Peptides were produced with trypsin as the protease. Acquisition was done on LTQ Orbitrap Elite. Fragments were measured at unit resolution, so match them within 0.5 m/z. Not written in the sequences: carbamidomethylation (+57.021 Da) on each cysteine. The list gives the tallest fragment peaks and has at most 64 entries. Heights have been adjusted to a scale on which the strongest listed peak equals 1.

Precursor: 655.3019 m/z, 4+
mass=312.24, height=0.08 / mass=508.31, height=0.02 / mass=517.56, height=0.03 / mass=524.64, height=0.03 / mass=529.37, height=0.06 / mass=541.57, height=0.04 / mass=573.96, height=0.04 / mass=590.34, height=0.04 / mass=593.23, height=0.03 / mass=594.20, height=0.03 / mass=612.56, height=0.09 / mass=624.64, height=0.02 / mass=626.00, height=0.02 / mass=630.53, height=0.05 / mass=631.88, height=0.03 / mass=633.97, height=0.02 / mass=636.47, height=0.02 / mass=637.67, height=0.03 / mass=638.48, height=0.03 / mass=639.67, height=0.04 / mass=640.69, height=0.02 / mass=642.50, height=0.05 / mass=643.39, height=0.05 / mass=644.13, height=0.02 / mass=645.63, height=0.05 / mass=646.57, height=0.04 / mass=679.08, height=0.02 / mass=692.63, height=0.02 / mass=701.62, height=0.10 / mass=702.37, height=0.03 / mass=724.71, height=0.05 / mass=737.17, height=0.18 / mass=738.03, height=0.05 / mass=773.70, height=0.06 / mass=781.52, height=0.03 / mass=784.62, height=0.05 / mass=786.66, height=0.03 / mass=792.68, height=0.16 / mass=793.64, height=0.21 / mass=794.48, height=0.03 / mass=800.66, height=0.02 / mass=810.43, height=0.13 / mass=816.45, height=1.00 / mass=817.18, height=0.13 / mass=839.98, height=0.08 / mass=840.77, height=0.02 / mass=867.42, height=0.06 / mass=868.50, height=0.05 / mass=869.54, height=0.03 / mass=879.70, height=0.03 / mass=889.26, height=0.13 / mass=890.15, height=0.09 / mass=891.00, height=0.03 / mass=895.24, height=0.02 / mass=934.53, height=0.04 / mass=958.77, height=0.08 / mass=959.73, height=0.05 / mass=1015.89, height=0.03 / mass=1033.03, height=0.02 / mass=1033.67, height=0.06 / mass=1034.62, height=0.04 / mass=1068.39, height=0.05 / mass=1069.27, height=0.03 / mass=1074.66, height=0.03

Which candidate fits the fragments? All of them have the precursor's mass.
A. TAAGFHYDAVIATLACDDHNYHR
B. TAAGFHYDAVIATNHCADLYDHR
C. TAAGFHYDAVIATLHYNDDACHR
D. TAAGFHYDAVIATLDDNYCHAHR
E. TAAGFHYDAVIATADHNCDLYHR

Best fit: B
How many b and y ions does each candidate match? 19 for A, 21 for B, 19 for C, 17 for D and 19 for E.

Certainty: confident, 99%
Assigned peaks:
816.45: y21+++
793.64: y13++
737.17: y12++
792.68: y20+++
889.26: y7
701.62: y11++
890.15: y7 M+1
312.24: y2
958.77: b18++
1033.67: b10
1034.62: b10 M+1
590.34: y4
934.53: b9